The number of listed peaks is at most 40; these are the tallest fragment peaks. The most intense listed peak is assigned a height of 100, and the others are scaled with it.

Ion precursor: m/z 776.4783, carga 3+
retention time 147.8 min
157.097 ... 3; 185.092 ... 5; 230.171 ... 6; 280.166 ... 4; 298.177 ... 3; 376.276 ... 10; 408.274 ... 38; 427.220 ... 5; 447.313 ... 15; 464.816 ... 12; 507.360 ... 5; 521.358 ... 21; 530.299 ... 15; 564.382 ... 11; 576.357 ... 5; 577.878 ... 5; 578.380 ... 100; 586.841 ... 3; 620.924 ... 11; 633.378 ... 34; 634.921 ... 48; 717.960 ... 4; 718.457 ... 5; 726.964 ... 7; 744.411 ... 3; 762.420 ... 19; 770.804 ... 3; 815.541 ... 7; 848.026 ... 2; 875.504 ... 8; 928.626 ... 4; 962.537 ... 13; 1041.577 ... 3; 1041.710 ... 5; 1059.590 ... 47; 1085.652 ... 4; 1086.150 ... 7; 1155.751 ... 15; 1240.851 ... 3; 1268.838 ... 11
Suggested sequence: [TMT6plex]-K[TMT6plex]LDILNLPSLEGEAK[TMT6plex] (confident, 99%)
Mods: a TMT 6/10/11-plex tag on the N-terminus, a TMT 6/10/11-plex tag on K1 and a TMT 6/10/11-plex tag on K15
Intensity explained: 92%
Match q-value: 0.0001
Order not shown by the fragments: K1-D3
Matched peaks:
internal PS-CO: 157.097
internal PS: 185.092
tag ion: 230.171
y3-NH3(2+): 280.166
internal LPS: 298.177
y1: 376.276
b3(2+): 408.274
internal PSLE: 427.220
y2: 447.313
b4(2+): 464.816
b5(2+): 521.358
y8(2+): 530.299
y3: 576.357
b6(2+): 578.380
y9(2+): 586.841
y4: 633.378
b7(2+): 634.921
b9-H2O(2+): 717.960
b9-NH3(2+): 718.457
b9(2+): 726.964
y5-H2O: 744.411
y5: 762.420
prec-NH3(3+): 770.804
b3: 815.541
b11(2+): 848.026
y6: 875.504
b4: 928.626
y7: 962.537
y8-H2O: 1041.577
b5: 1041.710
y8: 1059.590
b6: 1155.751
b7: 1268.838

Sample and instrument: The sample was prepared from Lacticaseibacillus rhamnosus. Conditions of this sample: strain: BS-Pro-8 (KCTC 15876BP); material: bacterial vesicles (extracellular vesicles and cell-derived vesicles, pooled); method: TMT 6-plex, nano-LC C18, Orbitrap Exploris 480; tmt channels: extracellular vesicles and cell-derived vesicles. The proteins underwent trypsin digestion. Fragmentation method: HCD.